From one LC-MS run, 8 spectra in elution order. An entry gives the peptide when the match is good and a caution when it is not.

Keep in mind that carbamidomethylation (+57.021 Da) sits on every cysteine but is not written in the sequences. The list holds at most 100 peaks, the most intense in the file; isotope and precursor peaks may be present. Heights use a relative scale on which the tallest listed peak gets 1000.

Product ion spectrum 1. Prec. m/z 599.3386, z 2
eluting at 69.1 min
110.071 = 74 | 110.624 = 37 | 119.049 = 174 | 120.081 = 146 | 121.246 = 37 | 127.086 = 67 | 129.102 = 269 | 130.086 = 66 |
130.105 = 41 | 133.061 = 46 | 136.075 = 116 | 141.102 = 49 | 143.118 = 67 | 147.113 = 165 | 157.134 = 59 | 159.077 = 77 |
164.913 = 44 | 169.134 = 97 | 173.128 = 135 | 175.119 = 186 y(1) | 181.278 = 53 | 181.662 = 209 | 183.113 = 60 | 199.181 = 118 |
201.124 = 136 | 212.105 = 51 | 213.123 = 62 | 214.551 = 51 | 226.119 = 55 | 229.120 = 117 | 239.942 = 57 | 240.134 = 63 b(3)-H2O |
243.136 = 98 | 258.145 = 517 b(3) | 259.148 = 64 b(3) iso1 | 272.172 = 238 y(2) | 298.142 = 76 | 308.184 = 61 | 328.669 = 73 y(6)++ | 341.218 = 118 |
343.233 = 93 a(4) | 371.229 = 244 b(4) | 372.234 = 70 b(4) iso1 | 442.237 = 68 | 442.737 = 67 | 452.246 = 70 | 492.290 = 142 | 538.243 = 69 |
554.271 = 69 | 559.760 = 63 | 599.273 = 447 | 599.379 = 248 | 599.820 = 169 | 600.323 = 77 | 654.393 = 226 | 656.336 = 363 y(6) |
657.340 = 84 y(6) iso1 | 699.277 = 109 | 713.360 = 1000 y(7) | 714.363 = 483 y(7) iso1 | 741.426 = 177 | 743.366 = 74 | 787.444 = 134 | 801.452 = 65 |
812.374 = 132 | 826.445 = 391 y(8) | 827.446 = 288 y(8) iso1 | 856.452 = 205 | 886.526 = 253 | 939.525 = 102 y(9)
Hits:
1. SGLLIGPTGEPR via the M+1 peak [almost certain, 99%]
Calculated mass: 1195.6561 Da
Intensity explained: 42%
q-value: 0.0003
Neutral mass: 1196.663 Da (M+1 peak)

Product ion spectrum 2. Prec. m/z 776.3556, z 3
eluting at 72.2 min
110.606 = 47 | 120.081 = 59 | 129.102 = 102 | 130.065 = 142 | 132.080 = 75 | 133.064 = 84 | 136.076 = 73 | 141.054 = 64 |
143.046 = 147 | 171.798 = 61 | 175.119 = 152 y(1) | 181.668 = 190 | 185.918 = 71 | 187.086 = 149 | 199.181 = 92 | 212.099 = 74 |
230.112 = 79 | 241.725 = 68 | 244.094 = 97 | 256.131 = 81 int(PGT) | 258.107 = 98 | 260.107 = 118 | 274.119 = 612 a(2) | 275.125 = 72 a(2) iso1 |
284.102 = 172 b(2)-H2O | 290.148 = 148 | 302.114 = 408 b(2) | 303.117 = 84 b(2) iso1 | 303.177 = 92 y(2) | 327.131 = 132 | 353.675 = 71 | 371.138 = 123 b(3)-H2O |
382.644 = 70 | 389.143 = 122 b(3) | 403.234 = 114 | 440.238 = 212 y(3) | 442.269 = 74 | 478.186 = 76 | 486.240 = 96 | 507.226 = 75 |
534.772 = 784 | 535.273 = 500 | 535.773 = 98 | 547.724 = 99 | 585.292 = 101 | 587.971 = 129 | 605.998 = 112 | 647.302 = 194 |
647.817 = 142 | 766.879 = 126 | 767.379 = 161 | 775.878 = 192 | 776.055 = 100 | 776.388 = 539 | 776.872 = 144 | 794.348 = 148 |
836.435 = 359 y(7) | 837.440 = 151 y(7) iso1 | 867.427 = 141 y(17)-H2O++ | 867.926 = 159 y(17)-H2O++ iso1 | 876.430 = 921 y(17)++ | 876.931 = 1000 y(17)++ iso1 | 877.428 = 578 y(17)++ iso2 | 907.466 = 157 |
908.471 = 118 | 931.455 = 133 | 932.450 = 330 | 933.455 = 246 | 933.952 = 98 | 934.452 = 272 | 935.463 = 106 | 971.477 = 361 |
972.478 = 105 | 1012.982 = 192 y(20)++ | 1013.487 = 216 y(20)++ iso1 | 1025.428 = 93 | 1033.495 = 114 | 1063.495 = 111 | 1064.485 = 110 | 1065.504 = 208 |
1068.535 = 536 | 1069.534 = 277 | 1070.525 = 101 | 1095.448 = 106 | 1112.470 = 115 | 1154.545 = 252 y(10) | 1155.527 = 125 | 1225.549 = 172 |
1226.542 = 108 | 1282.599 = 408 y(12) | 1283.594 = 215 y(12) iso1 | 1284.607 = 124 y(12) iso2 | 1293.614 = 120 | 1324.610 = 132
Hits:
1. DWSADPGTTLGAGCTPAIDHQR via the M+1 peak [highly likely, 90%]
Calculated mass: 2325.0444 Da
Intensity explained: 39%
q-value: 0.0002
Neutral mass: 2326.045 Da (M+1 peak)

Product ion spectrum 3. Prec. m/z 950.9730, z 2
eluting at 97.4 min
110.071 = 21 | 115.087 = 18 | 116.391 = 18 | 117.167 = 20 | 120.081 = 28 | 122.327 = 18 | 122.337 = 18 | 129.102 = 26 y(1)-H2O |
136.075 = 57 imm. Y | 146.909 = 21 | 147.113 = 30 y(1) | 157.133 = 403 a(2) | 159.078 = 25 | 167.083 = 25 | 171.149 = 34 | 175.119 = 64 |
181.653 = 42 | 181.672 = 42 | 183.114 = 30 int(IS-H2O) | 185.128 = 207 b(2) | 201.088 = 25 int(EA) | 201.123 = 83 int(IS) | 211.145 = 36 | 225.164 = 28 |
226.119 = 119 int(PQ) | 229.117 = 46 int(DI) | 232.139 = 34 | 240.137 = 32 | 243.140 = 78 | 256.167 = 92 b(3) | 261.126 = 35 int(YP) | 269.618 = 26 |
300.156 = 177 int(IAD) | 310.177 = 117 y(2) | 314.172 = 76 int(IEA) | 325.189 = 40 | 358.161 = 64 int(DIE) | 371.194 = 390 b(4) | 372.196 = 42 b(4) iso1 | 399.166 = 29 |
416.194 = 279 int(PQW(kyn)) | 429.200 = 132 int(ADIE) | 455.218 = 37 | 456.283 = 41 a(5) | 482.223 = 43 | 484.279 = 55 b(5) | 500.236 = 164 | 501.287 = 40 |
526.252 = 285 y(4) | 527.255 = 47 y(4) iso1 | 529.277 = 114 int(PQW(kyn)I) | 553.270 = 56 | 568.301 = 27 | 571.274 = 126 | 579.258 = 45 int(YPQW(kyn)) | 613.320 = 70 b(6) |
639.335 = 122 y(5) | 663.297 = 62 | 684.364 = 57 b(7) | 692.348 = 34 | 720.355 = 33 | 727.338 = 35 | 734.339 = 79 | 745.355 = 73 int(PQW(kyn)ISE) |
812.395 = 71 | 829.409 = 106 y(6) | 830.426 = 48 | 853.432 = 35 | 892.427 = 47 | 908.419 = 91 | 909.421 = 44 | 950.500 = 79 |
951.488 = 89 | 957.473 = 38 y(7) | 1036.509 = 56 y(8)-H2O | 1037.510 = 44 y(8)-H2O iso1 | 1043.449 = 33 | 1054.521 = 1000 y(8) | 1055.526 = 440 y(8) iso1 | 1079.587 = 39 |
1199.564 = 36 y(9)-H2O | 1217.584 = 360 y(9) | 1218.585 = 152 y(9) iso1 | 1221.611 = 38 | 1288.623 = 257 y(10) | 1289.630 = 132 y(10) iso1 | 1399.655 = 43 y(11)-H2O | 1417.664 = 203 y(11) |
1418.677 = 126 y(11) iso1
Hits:
1. AIADIEAYPQW(kyn)ISEYK [highly likely, 90%]
Calculated mass: 1899.9254 Da
Error: +3.2 ppm
Intensity explained: 76%
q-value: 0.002
Neutral mass: 1899.931 Da

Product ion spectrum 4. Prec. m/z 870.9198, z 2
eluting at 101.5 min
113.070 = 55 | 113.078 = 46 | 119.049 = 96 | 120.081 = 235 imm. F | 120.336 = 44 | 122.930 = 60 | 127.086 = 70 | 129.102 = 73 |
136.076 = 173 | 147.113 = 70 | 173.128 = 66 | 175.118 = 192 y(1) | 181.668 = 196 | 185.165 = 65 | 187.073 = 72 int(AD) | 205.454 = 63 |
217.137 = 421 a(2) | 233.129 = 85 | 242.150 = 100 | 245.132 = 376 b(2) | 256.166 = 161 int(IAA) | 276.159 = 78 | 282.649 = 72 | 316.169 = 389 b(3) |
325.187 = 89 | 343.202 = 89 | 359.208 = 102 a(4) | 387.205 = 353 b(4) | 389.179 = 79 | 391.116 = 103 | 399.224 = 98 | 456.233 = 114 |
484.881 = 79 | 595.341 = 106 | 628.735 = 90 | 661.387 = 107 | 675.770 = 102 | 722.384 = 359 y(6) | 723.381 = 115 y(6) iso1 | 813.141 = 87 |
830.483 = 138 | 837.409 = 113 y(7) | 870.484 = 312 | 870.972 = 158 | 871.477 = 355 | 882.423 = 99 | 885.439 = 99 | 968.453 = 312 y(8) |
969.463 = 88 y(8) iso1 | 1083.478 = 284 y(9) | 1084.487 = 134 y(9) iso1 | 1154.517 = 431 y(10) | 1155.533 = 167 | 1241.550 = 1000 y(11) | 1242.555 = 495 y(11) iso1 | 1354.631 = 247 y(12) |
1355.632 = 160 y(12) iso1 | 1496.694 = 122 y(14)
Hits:
1. MIAALSADMDGFELTR [almost certain, 99%]
Calculated mass: 1739.8222 Da
Error: +1.6 ppm
Intensity explained: 61%
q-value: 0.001
Neutral mass: 1739.825 Da
Specificity: one end was not made by the enzyme

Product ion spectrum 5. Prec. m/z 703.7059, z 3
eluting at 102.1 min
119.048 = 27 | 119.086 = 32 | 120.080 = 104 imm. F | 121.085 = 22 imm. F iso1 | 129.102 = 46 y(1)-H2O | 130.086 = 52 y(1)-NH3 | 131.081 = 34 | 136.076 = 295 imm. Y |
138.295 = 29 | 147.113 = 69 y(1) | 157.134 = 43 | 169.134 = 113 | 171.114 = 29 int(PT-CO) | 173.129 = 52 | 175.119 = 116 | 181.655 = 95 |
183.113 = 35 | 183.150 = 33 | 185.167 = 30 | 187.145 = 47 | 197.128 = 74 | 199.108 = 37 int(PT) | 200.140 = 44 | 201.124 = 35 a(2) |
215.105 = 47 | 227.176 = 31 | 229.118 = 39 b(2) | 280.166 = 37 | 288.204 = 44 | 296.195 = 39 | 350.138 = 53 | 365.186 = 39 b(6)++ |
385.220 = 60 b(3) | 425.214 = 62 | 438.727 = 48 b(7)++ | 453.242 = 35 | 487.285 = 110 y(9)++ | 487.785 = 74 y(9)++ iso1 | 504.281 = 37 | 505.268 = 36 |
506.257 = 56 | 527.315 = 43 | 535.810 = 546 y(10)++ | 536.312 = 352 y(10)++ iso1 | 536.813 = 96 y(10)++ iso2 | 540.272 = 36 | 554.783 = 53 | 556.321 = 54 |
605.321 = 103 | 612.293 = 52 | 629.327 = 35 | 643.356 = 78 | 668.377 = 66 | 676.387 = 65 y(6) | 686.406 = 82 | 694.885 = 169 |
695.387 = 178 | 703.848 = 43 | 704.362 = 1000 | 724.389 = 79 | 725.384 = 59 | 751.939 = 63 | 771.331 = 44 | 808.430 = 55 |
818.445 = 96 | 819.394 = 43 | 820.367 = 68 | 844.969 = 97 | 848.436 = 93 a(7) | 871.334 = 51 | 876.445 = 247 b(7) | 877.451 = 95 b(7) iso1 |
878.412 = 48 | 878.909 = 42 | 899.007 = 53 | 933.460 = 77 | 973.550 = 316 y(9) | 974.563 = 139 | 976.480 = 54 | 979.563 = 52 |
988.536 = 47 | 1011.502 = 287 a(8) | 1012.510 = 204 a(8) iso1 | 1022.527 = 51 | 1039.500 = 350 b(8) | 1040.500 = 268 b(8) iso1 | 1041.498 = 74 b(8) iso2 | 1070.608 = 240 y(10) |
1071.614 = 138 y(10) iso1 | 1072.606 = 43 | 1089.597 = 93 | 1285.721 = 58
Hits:
1. LDRPGW(kyn)FYPPTVITDISK [about even, 40%]
Neutral mass: 2108.096 Da

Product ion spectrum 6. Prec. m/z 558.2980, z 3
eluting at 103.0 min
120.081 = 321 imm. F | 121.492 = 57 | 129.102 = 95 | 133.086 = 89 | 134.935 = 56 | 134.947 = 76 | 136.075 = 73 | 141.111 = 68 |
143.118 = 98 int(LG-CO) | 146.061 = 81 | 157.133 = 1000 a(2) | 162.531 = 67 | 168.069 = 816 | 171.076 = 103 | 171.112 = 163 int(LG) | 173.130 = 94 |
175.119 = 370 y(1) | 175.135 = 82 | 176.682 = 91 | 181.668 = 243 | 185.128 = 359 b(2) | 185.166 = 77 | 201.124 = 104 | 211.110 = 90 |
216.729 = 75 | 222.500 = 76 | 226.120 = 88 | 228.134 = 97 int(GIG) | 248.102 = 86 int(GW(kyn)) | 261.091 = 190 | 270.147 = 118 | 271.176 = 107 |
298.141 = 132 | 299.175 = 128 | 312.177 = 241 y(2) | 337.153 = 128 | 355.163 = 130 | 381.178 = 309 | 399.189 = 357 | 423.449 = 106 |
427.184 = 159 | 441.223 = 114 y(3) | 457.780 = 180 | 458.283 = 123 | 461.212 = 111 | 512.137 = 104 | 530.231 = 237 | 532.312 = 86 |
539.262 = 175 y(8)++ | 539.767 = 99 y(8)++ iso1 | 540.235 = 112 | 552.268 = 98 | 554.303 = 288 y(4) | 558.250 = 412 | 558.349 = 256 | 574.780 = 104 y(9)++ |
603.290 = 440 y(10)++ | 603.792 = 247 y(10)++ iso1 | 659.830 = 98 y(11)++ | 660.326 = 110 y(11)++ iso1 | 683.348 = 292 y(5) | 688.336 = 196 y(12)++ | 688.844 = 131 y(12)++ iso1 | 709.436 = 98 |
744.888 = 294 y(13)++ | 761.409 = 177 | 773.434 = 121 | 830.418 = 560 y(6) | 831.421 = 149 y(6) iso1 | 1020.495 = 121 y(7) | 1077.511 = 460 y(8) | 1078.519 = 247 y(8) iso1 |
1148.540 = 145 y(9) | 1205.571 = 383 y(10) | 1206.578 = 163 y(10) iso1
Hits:
1. AILGIGAGW(kyn)FELEHR [highly likely, 90%]
Calculated mass: 1671.8733 Da
Error: -0.7 ppm
Intensity explained: 53%
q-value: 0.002
Neutral mass: 1671.872 Da

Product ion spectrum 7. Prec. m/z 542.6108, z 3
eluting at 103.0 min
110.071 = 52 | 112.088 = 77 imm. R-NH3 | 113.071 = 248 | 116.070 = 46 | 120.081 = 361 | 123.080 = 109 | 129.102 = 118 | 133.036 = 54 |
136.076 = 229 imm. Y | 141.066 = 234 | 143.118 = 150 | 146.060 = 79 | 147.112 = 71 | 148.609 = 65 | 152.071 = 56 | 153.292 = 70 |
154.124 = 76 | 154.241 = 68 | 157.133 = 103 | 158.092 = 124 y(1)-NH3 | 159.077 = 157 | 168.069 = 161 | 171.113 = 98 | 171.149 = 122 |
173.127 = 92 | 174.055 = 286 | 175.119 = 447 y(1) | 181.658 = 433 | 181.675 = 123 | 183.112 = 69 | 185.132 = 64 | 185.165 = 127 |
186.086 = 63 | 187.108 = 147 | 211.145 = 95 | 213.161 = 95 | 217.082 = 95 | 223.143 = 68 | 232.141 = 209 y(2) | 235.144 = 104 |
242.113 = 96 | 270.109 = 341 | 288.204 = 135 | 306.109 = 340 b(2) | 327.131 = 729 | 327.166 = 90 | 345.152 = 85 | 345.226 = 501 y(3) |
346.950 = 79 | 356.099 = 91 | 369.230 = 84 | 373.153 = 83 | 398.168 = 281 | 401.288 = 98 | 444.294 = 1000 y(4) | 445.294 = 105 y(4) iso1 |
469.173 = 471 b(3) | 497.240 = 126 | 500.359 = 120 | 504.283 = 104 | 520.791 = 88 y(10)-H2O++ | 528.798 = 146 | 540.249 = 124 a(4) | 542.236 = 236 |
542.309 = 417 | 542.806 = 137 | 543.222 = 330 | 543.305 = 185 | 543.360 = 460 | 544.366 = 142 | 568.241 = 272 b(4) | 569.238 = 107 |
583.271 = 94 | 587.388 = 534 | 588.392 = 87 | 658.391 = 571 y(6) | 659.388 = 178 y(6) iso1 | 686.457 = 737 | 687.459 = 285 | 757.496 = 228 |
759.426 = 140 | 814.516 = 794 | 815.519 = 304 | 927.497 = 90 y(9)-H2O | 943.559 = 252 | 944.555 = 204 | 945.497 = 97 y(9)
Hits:
1. SW(diox)YVIDATDVVLGR [highly likely, 90%]
Calculated mass: 1624.8097 Da
Error: +0.5 ppm
Intensity explained: 28%
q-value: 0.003
Neutral mass: 1624.811 Da

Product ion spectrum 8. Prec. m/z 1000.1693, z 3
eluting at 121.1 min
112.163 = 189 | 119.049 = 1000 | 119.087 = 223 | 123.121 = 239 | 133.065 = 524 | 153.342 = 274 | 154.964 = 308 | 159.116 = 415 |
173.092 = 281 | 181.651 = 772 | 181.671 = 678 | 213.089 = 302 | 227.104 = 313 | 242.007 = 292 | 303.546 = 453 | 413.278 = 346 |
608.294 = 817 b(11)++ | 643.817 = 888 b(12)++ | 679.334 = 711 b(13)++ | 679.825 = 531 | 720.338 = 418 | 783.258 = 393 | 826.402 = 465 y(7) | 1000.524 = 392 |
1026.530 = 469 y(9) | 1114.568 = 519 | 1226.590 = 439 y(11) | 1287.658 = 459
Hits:
1. FGATHVYPDINAALMGIAEVTYGLM(ox)AQK via the M+1 peak [about even, 60%]
Neutral mass: 2997.486 Da (M+1 peak)

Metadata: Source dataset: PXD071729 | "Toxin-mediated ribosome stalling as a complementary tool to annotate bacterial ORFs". The sample analysed here came from Mycobacterium tuberculosis H37Rv. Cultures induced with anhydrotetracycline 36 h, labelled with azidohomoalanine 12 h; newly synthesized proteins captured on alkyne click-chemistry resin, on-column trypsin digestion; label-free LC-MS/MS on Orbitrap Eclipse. Digestion: trypsin. The data come from Orbitrap Eclipse.